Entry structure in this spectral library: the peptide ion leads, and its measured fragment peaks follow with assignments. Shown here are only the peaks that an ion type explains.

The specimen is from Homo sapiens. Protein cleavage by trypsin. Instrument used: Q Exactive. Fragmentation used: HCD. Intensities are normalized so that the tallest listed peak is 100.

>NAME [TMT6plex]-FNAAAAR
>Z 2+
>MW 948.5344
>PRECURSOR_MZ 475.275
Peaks
mz:120.081, rel:9, ion:imm F
mz:158.092, rel:23, ion:y1-NH3
mz:175.119, rel:54, ion:y1
mz:229.129, rel:10, ion:y2-NH3
mz:230.170, rel:100, ion:whole tag
mz:257.124, rel:6, ion:int(NAA)
mz:300.167, rel:4, ion:y3-NH3
mz:349.244, rel:6, ion:a1
mz:377.238, rel:8, ion:b1
mz:466.763, rel:3, ion:parent-NH3++
mz:491.278, rel:11, ion:b2
mz:534.323, rel:8, ion:a3
mz:556.282, rel:3, ion:y6-NH3
mz:562.318, rel:32, ion:b3
mz:573.311, rel:7, ion:y6
mz:605.361, rel:3, ion:a4
mz:633.356, rel:32, ion:b4
mz:676.395, rel:2, ion:a5
mz:704.392, rel:25, ion:b5
END
ID confidence: 99%

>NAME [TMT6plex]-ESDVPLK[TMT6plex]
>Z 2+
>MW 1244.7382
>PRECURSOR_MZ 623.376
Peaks
mz:230.170, rel:48, ion:whole tag
mz:331.218, rel:12, ion:a1
mz:359.212, rel:14, ion:b1
mz:376.275, rel:32, ion:y1
mz:418.249, rel:3, ion:a2
mz:446.244, rel:5, ion:b2
mz:489.360, rel:6, ion:y2
mz:543.259, rel:3, ion:b3-H2O
mz:561.271, rel:100, ion:b3
mz:586.412, rel:63, ion:y3
mz:632.345, rel:7, ion:a4
mz:660.340, rel:32, ion:b4
mz:685.480, rel:25, ion:y4
mz:757.391, rel:5, ion:b5
mz:800.509, rel:2, ion:y5
mz:842.480, rel:1, ion:a6
mz:870.469, rel:4, ion:b6
mz:887.540, rel:8, ion:y6
END
ID confidence: 99%

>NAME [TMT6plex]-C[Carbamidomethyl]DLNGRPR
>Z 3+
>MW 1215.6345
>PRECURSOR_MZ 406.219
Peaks
mz:133.043, rel:3, ion:imm C(cam)
mz:136.589, rel:3, ion:y2++
mz:158.092, rel:10, ion:y1-NH3
mz:175.119, rel:43, ion:y1
mz:230.170, rel:57, ion:whole tag
mz:243.151, rel:5, ion:y4++
mz:255.145, rel:19, ion:y2-NH3
mz:272.171, rel:35, ion:y2
mz:291.658, rel:3, ion:y5-NH3++
mz:348.201, rel:3, ion:y6-NH3++
mz:356.713, rel:30, ion:y6++
mz:362.206, rel:11, ion:a1
mz:390.200, rel:26, ion:b1
mz:468.267, rel:26, ion:y4-NH3
mz:473.243, rel:3, ion:b6++
mz:505.227, rel:100, ion:b2
mz:582.311, rel:27, ion:y5-NH3
mz:599.337, rel:4, ion:y5
mz:618.309, rel:12, ion:b3
mz:732.358, rel:3, ion:b4
mz:810.421, rel:10, ion:y7-NH3
END
ID confidence: 99%

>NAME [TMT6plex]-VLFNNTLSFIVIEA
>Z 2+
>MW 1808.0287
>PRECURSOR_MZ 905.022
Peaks
mz:120.081, rel:76, ion:imm F
mz:185.165, rel:19, ion:int(IV-CO)
mz:198.087, rel:4, ion:int(NT-H2O)
mz:201.087, rel:25, ion:y2-H2O
mz:207.112, rel:9, ion:int(SF-CO)
mz:213.160, rel:14, ion:int(IV)
mz:215.139, rel:16, ion:int(TL)
mz:216.098, rel:2, ion:int(NT)
mz:219.097, rel:4, ion:y2
mz:229.093, rel:4, ion:int(NN)
mz:230.170, rel:14, ion:whole tag
mz:233.165, rel:10, ion:int(LF-CO)
mz:235.108, rel:10, ion:int(SF)
mz:243.134, rel:16, ion:int(IE)
mz:261.160, rel:7, ion:int(LF)
mz:301.243, rel:7, ion:a1
mz:329.238, rel:26, ion:b1
mz:332.183, rel:3, ion:y3
mz:348.192, rel:9, ion:int(LSF)
mz:442.323, rel:49, ion:b2
mz:589.391, rel:35, ion:b3
mz:703.434, rel:54, ion:b4
mz:789.482, rel:5, ion:a5
mz:800.447, rel:2, ion:b5-NH3
mz:817.476, rel:60, ion:b5
mz:890.527, rel:9, ion:a6
mz:900.515, rel:23, ion:b6-H2O
mz:918.523, rel:57, ion:b6
mz:1003.613, rel:8, ion:a7
mz:1013.599, rel:7, ion:b7-H2O
mz:1031.608, rel:29, ion:b7
mz:1100.629, rel:100, ion:b8-H2O
mz:1118.640, rel:37, ion:b8
mz:1237.714, rel:8, ion:a9
mz:1247.697, rel:26, ion:b9-H2O
mz:1265.704, rel:17, ion:b9
mz:1378.798, rel:9, ion:b10
END
ID confidence: 99%

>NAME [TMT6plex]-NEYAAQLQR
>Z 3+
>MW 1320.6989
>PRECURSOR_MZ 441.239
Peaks
mz:136.076, rel:77, ion:imm Y
mz:157.108, rel:3, ion:y1-H2O
mz:158.092, rel:7, ion:y1-NH3
mz:175.119, rel:37, ion:y1
mz:200.103, rel:7, ion:int(AQ)
mz:230.170, rel:87, ion:whole tag
mz:242.150, rel:3, ion:int(QL)
mz:286.150, rel:14, ion:y2-NH3
mz:303.177, rel:9, ion:y2
mz:316.217, rel:3, ion:a1
mz:344.212, rel:32, ion:b1
mz:399.234, rel:4, ion:y3-NH3
mz:416.261, rel:23, ion:y3
mz:445.261, rel:28, ion:a2
mz:473.255, rel:100, ion:b2
mz:526.310, rel:3, ion:y4-H2O
mz:527.293, rel:16, ion:y4-NH3
mz:544.318, rel:20, ion:y4
mz:598.330, rel:3, ion:y5-NH3
mz:608.325, rel:16, ion:a3
mz:615.357, rel:24, ion:y5
mz:636.318, rel:37, ion:b3
mz:679.360, rel:3, ion:a4
mz:686.394, rel:13, ion:y6
mz:707.354, rel:27, ion:b4
END
ID confidence: 99%